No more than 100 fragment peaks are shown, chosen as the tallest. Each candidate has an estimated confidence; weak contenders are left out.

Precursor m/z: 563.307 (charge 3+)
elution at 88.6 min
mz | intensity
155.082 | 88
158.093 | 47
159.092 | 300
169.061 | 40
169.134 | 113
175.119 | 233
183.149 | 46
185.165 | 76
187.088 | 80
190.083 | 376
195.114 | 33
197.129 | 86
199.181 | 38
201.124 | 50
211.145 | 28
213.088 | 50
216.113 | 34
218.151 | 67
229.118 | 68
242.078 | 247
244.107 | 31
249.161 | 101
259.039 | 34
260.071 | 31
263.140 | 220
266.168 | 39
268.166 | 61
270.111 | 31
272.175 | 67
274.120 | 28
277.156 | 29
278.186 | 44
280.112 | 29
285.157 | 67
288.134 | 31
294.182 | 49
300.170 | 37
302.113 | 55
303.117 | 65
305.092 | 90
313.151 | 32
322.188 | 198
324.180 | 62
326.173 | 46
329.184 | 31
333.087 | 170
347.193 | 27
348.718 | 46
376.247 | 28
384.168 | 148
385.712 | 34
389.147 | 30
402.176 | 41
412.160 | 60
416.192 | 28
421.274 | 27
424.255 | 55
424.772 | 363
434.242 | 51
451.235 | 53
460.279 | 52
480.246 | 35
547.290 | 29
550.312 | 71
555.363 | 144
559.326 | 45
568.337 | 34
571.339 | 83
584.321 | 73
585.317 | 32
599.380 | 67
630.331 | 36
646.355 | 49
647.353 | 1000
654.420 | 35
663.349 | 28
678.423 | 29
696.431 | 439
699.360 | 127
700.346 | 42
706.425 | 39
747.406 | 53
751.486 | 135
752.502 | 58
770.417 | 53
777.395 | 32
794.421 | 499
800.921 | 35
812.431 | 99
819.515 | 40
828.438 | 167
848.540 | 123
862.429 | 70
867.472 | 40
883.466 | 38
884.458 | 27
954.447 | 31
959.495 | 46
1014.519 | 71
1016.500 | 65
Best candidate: YKGPIIGPDTWLEAK
How sure: 0.90
Chemical formula: C80H122N18O22; Calculated monoisotopic mass: 1686.8981 Da; Backbone bonds with an ion: 9 of 14; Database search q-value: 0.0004; Taxon: Bombyx mori; Precursor neutral mass: 1686.899 Da
Peak assignments: {"159.092": "W immonium", "201.124": "y2-17", "218.151": "y2", "329.184": "y3-18", "347.193": "y3", "460.279": "y4", "480.246": "y8^2", "559.326": "b5", "646.355": "y5", "747.406": "y6", "862.429": "y7", "959.495": "y8", "1016.500": "y9"}

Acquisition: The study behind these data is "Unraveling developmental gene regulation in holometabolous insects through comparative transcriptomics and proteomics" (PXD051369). The biological material was derived from Bombyx mori. Recorded for this sample: material: whole animal; time: pupa, day 3 post-pupation; stage: pupa. Cleaved with trypsin. Spectra were acquired by HCD fragmentation; the instrument was Orbitrap Exploris 480.